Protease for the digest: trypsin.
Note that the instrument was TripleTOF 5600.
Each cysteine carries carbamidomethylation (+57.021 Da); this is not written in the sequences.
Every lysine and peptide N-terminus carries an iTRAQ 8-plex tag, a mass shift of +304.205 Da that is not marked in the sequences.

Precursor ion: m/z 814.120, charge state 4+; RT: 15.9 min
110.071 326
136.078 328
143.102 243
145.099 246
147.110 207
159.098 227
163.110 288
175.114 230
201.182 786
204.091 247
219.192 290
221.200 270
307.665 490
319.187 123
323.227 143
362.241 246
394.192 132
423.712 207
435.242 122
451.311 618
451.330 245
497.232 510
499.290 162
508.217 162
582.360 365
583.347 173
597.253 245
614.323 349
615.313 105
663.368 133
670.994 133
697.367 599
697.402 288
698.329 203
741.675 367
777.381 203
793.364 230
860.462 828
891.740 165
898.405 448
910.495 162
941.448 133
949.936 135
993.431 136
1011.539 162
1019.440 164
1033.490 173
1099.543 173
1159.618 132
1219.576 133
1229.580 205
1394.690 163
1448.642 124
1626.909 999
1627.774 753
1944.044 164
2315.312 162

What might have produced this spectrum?
#1 GHDYSEMSLAYRPSHADATYDMK: very strong

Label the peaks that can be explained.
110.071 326 imm(H)
136.078 328 imm(Y)
143.102 243 n/a
145.099 246 n/a
147.110 207 n/a
159.098 227 n/a
163.110 288 n/a
175.114 230 n/a
201.182 786 n/a
204.091 247 n/a
219.192 290 n/a
221.200 270 n/a
307.665 490 b3²⁺
319.187 123 n/a
323.227 143 n/a
362.241 246 b1
394.192 132 n/a
423.712 207 b5-H2O²⁺
435.242 122 n/a
451.311 618 y1
451.330 245 n/a
497.232 510 b6²⁺
499.290 162 b2
508.217 162 internal PSHAD
582.360 365 y2
583.347 173 n/a
597.253 245 b8-H2O²⁺
614.323 349 b3
615.313 105 n/a
663.368 133 n/a
670.994 133 n/a
697.367 599 n/a
697.402 288 y3
698.329 203 b10²⁺
741.675 367 n/a
777.381 203 b4
793.364 230 n/a
860.462 828 y4
891.740 165 n/a
898.405 448 n/a
910.495 162 n/a
941.448 133 b14-NH3²⁺
949.936 135 b14²⁺
993.431 136 b6
1011.539 162 n/a
1019.440 164 n/a
1033.490 173 n/a
1099.543 173 n/a
1159.618 132 n/a
1219.576 133 n/a
1229.580 205 n/a
1394.690 163 n/a
1448.642 124 n/a
1626.909 999 n/a
1627.774 753 n/a
1944.044 164 n/a
2315.312 162 n/a

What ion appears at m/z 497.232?
You are looking at b6²⁺ at m/z 497.232, which corresponds to the first 6 residues (GHDYSE), charge 2+.